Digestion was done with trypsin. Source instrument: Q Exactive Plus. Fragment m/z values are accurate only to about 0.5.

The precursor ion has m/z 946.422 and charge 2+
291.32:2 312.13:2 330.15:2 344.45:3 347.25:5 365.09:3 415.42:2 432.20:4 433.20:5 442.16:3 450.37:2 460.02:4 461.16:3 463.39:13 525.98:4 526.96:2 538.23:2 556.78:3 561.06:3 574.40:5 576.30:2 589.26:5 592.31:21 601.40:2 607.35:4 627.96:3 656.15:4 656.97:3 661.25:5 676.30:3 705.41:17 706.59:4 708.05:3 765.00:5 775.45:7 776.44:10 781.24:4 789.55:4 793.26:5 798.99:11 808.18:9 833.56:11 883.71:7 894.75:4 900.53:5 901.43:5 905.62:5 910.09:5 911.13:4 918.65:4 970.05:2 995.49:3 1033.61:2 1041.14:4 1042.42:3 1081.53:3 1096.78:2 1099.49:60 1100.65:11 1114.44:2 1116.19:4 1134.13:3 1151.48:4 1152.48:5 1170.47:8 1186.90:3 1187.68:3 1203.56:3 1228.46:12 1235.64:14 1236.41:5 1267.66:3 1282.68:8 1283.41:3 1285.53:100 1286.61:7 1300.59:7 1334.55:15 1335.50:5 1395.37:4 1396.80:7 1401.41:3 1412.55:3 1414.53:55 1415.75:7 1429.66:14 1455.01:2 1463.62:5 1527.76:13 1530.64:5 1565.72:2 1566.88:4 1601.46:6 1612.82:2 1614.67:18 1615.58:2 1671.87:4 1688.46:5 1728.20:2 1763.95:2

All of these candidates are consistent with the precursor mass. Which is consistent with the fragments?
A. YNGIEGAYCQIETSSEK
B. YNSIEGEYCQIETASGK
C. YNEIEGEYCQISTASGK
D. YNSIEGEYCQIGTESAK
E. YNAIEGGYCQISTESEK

Selected: B, YNSIEGEYCQIETASGK.

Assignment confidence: 0.99
What each peak is: y12+ at 1285.53 | y10+ at 1099.49 | y13+ at 1414.53 | y6+ at 592.31 | y15+ at 1614.67 | y7+ at 705.41 | b12+ at 1429.66 | y14+ at 1527.76 | y5+ at 463.39 | y11+ at 1228.46 | y10+ isotope at 1100.65 | y15-H2O++ at 798.99 | y8+ at 833.56 | b7-NH3+ at 776.44 | y15++ at 808.18 | b11-H2O+ at 1282.68 | b10-NH3+ at 1170.47 | y12+ isotope at 1286.61 | b11+ at 1300.59 | b7-H2O+ at 775.45 | b7+ at 793.26 | b5-H2O+ at 589.26 | b3-H2O+ at 347.25 | y6-H2O+ at 574.40 | b13+ at 1530.64 | y7+ isotope at 706.59 | b5+ at 607.35 | y12-H2O+ at 1267.66 | b10+ at 1187.68 | b12-NH3+ at 1412.55 | y10-H2O+ at 1081.53 | b3+ at 365.09 | b9-NH3+ at 1042.42 | y15+ isotope at 1615.58 | a4+ at 450.37 | y3+ at 291.32